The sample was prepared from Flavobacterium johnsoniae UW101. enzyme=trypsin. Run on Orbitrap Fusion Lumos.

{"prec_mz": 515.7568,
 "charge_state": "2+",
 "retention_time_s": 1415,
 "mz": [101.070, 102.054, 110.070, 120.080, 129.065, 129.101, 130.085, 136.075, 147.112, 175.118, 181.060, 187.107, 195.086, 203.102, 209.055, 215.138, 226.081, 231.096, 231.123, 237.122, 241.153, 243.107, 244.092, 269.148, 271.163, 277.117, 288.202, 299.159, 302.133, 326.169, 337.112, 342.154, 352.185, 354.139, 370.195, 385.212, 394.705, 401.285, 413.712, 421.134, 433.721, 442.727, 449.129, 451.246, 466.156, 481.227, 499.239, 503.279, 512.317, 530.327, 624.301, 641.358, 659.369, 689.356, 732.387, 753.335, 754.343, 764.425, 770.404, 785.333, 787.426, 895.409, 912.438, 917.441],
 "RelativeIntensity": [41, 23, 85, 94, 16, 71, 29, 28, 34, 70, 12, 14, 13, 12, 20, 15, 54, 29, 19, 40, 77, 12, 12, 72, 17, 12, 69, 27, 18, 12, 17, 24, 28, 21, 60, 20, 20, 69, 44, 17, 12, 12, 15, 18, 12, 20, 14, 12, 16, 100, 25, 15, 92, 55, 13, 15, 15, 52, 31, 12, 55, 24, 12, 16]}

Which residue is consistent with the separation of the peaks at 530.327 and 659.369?
The gap amounts to 129.042; the matching residue is glutamate (E) at residue mass 129.043.

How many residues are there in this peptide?
Length: 8 residues.

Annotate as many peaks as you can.
175.118: y1 +R, 288.202: y2 +I, 401.285: y3 +I, 530.327: y4 +E, 659.369: y5 +E, 787.426: y6 +Q, 244.092: b2 +EN, 512.317: y4-18, 641.358: y5-18, 770.404: y6-17, 385.212: y6-18^2, 442.727: y7-17^2, 226.081: b2-18, 354.139: b3-18, 102.054: a1, 101.070: Q immonium

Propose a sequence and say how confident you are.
{"ENQEEIIR": "confident"}
Looks chimeric with: FGHWEQVK [z=2] - 147.112: y1, 342.154: b3, 503.279: y4, 689.356: y5, 785.333: b6